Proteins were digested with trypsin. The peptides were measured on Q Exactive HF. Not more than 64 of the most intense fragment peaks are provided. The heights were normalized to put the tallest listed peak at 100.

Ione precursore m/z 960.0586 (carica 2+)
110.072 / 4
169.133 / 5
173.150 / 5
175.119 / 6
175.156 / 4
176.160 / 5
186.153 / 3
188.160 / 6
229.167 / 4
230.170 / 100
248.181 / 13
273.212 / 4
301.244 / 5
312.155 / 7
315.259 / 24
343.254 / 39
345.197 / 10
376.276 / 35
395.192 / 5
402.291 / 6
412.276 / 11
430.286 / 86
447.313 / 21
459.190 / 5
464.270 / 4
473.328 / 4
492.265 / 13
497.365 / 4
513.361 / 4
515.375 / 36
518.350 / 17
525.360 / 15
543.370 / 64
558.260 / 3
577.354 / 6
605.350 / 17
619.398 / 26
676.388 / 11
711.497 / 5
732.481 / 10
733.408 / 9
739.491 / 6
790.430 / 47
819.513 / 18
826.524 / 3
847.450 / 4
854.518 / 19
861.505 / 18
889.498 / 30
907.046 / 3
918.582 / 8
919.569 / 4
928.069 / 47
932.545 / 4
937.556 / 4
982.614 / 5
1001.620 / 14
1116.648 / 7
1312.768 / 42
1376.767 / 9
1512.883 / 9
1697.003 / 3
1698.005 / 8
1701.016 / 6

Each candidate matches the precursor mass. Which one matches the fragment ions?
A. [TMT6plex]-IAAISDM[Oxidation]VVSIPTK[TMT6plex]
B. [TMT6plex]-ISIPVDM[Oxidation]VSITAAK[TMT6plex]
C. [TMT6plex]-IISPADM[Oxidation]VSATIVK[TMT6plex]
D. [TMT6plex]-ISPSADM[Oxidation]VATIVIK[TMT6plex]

Select B ([TMT6plex]-ISIPVDM[Oxidation]VSITAAK[TMT6plex]). Matching b and y ions: 2 for A, 13 for B, 4 for C and 3 for D.

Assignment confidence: 99%
Marked peaks:
230.170 intact tag
312.155 int(PVD)
315.259 a1
343.254 b1
376.276 y1
402.291 a2
412.276 b2-H2O
430.286 b2
447.313 y2
459.190 int(PVDM[Oxidation])
515.375 a3
518.350 y3
525.360 b3-H2O
543.370 b3
558.260 int(PVDM[Oxidation]V)
619.398 y4
711.497 a5
732.481 y5
739.491 b5
819.513 y6
826.524 a6
854.518 b6
918.582 y7
928.069 precursor-CH4SO 2+
937.556 b7-CH4SO
1001.620 y8-CH4SO
1116.648 y9-CH4SO
1312.768 y11-CH4SO
1376.767 y11
1512.883 y13-CH4SO